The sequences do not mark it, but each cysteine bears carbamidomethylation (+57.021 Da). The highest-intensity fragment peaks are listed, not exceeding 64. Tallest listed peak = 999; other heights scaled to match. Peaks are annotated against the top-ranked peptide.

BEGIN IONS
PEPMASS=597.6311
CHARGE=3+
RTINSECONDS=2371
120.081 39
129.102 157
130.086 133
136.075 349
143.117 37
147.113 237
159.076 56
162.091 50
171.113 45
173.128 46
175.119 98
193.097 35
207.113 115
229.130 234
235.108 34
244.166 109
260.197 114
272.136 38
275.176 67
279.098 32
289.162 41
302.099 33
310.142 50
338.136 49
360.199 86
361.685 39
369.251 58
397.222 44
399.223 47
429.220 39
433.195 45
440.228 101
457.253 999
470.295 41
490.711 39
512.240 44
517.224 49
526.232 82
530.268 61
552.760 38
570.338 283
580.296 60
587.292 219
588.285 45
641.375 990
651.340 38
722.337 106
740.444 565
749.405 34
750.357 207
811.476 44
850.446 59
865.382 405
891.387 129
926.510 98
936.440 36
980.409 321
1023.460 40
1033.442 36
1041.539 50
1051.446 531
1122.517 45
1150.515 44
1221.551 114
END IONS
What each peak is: immonium Y = 136.075; internal-AV-CO = 143.117; internal-AS = 159.076; internal-AV = 171.113; y1 = 175.119; y5^2 = 229.130; y3-NH3 = 272.136; internal-YD = 279.098; y3 = 289.162; internal-DN(+0.98)A = 302.099; y4 = 360.199; b5 = 429.220; b9^2 = 433.195; y5-NH3 = 440.228; y5 = 457.253; b10^2 = 490.711; b11-H2O^2 = 517.224; b11^2 = 526.232; b6 = 530.268; y6 = 570.338; b7 = 587.292; y7 = 641.375; y8 = 740.444; b8 = 750.357; y9 = 811.476; b9 = 865.382; y10 = 926.510; b10 = 980.409; b11-H2O = 1033.442; y11 = 1041.539; b11 = 1051.446; a12 = 1122.517; b12 = 1150.515; b13 = 1221.551
Plausible peptides: {"GRGASTGYDN(+0.98)AVALPAGGR": "very strong, 99%"}
Modifications: deamidation on N10; Error: +0.4 ppm; Share of listed intensity explained: 75%; Bonds covered: 13 of 18; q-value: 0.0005; Residues the ladder does not order: G1-S5

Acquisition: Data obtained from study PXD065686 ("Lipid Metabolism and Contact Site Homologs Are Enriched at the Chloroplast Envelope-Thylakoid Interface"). The sample derives from Lathyrus oleraceus. Sample details: material: chloroplast membrane fraction; extract: sucrose gradient membrane fraction, in-gel tryptic digest. Protease for the digest: trypsin. Acquisition instrument: Orbitrap Eclipse.